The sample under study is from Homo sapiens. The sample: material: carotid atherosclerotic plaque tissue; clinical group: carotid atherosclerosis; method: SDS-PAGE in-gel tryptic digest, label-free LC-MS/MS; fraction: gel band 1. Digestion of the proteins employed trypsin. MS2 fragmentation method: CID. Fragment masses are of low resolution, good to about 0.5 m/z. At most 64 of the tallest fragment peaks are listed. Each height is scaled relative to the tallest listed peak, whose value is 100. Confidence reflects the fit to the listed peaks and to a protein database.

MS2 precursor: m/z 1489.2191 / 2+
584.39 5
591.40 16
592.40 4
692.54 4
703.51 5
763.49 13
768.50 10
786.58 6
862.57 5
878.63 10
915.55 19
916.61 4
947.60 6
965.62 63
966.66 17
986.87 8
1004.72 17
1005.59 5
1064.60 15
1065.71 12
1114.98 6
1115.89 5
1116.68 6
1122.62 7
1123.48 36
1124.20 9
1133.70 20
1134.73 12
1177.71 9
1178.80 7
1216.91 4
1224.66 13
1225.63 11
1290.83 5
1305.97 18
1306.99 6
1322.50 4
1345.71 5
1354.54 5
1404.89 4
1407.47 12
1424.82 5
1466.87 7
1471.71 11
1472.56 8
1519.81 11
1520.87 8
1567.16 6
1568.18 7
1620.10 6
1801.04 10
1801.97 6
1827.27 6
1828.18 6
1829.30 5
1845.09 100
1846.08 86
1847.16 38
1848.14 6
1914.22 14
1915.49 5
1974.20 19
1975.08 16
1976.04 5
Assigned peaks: 591.40 -> y5+, 692.54 -> y6+, 763.49 -> y7+, 878.63 -> y8+, 965.62 -> y9+, 1064.60 -> y10+, 1177.71 -> y11+, 1290.83 -> y12+, 1404.89 -> y13+, 1519.81 -> y14+, 1845.09 -> y17+, 1974.20 -> y18+, 703.51 -> b7+, 1004.72 -> b10+, 1133.70 -> b11+, 1801.04 -> b17+, 1914.22 -> b18+, 947.60 -> y9-H2O+, 584.39 -> b6-H2O+, 786.58 -> b8-H2O+, 915.55 -> b9-H2O+, 1116.68 -> b11-NH3+, 592.40 -> y5+ 13C, 916.61 -> b9-H2O+ 13C, 966.66 -> y9+ 13C, 1005.59 -> b10+ 13C, 1065.71 -> y10+ 13C, 1134.73 -> b11+ 13C, 1178.80 -> y11+ 13C, 1520.87 -> y14+ 13C, 1801.97 -> b17+ 13C, 1846.08 -> y17+ 13C, 1975.08 -> y18+ 13C
Suggested sequence: [Carbamidomethyl]-TISATATTEAEPEVDNLLVSDATPDGFR [less likely, 35%]; or another sequence or form [more likely than not, 65%]
Observed mass: 2976.424 Da